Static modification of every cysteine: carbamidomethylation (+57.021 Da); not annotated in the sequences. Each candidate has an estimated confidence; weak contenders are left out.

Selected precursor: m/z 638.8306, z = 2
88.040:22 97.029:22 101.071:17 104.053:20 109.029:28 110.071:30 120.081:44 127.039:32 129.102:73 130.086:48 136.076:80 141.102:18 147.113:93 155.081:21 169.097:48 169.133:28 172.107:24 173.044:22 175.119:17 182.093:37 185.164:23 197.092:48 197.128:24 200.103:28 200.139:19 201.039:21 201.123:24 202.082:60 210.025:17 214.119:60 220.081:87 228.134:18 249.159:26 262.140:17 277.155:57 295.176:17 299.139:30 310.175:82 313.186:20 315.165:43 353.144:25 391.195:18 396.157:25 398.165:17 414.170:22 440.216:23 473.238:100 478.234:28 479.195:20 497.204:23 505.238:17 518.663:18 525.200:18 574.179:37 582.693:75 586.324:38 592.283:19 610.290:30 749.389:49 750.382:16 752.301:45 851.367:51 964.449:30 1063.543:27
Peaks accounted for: 473.238: y3, 147.113: y1, 310.175: y2, 136.076: imm Y, 129.102: y1-H2O, 214.119: b2, 749.389: y5, 197.092: b2-NH3, 130.086: y1-NH3, 315.165: int(SNI), 586.324: y4, 1063.543: y8, 440.216: int(YIY), 391.195: int(NIY), 398.165: b4-NH3
Top hit: VNSNIYIYYK, 99%
Molecular formula: C61H89N13O17
Monoisotopic mass: 1275.6499 Da
Taxon: Plasmodium falciparum
Order not fixed by the main ion series: V1-N2, S3-I5

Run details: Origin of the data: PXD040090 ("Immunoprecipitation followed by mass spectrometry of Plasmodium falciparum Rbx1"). The sample is from Plasmodium falciparum 3D7. Sample details: treatment: Myc-Trap immunoprecipitation; extract: anti-Myc immunoprecipitate eluate. The proteins were cleaved with trypsin. Spectra were acquired by HCD fragmentation; the instrument was Q Exactive HF.